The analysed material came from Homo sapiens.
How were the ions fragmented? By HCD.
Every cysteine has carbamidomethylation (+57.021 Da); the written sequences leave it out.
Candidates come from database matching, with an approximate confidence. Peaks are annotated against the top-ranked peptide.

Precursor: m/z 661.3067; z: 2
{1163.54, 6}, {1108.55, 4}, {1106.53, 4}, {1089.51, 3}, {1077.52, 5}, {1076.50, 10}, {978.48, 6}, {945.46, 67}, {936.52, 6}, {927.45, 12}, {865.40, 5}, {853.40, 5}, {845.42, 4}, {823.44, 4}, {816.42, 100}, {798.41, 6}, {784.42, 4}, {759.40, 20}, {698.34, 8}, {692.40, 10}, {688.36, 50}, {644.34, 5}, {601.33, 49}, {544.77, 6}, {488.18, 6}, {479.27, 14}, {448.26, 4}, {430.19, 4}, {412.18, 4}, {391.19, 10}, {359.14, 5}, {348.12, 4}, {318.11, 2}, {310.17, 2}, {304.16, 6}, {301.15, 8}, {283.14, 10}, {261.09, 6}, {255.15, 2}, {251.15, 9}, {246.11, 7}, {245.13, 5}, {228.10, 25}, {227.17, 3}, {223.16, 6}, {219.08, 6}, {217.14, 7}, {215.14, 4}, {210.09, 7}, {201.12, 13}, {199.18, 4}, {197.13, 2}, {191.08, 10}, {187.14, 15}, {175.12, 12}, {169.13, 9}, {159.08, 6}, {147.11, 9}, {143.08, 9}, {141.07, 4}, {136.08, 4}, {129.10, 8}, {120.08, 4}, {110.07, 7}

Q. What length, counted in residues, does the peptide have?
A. Length: 13 residues.

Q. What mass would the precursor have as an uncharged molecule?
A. Neutral mass: 1320.599 Da; formula: (m/z − 1.00728) × 2.

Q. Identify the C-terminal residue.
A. It is arginine (R).

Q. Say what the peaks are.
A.
| m/z | ion |
|---|---|
| 816.42 | y8 |
| 945.46 | y9 |
| 688.36 | y6 |
| 601.33 | y5 |
| 228.10 | b3-H2O |
| 759.40 | y7 |
| 201.12 | int(LS) |
| 175.12 | y1 |
| 927.45 | y9-H2O |
| 1076.50 | y10 |
| 391.19 | y3 |
| 191.08 | int(SM-CO) |
| 246.11 | b3 |
| 1163.54 | y11 |
| 798.41 | y8-H2O |
| 159.08 | b2 |
| 219.08 | int(SM) |
| 261.09 | int(ME) |
| 488.18 | b5-H2O |
| 304.16 | y2 |
| 359.14 | b4-H2O |
| 348.12 | int(SME) |
| 141.07 | b2-H2O |
| 318.11 | int(MEG) |

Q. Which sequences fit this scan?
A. GTSMEGASPLSER (99%)

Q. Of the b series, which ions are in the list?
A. b2 and b3.